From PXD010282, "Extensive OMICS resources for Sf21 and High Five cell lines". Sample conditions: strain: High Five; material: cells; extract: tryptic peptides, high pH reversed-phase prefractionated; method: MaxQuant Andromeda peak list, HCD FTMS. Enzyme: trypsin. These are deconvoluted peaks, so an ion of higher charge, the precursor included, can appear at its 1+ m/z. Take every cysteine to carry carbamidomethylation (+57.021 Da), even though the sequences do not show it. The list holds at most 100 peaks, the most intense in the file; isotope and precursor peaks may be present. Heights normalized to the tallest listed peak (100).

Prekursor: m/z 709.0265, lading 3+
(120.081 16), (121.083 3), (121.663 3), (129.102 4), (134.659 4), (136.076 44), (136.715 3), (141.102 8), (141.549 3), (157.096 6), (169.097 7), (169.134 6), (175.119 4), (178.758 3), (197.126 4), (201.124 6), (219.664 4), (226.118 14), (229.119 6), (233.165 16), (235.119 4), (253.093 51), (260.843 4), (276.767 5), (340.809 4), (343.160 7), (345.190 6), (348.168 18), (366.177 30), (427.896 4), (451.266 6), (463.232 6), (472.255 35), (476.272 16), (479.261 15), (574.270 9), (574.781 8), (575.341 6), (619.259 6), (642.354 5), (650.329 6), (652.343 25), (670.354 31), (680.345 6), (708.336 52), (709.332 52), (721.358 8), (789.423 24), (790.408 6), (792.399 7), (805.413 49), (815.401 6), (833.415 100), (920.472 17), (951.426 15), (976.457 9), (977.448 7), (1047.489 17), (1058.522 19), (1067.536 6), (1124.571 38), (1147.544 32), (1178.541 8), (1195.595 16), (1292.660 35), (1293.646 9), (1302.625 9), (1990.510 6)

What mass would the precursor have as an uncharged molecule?
2124.058 Da, found by subtracting 1.00728 from the m/z and multiplying the difference by 3.

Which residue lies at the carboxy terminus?
Lysine [K].

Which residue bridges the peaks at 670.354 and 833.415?
The separation is 163.061, consistent with tyrosine (Y) at residue mass 163.063.

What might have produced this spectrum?
* VRTDPTYPAGFMDVVSIEK, very high, 99%

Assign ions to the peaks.
833.415 is b7; 136.076 is immonium Y; 1124.571 is y10; 472.255 is b4; 1292.660 is y12; 670.354 is b6; 652.343 is b6-H2O; 789.423 is y7; 1058.522 is b10; 920.472 is y8; 476.272 is y4; 1195.595 is y11; 120.081 is b2-NH3++; 226.118 is PAG internal; 141.102 is PA-CO internal; 169.097 is PA internal; 619.259 is PAGFMD internal; 575.341 is y5; 815.401 is b7-H2O; 1067.536 is y9; 201.124 is SI internal; 642.354 is a6; 129.102 is y1-H2O

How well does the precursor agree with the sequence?
From the calculated m/z, 709.0260, an error of +0.7 ppm follows.